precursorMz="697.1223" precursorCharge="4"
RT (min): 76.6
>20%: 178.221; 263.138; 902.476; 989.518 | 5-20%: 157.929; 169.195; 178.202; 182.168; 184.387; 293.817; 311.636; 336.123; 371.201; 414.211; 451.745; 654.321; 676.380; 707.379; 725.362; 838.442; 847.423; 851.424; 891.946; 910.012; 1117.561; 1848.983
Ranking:
- VAYQREPQILK(+114.04)EVQSPEGMISLR, 60%
Peak identities: y6 676.380 | y8 902.476 | y8++ 451.745 | y9 989.518 | y10 1117.561 | b7-NH3++ 414.211

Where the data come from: The sample under study is from Homo sapiens. Recorded for this sample: strain: HEK293T; material: cells; genotype: mysterin RING finger mutant (H4014N) overexpression; extract: K-ε-GG ubiquitin remnant peptide enrichment. Digestion protease: trypsin. Mass spectrometer: Orbitrap Fusion Lumos. Fragmentation method: HCD.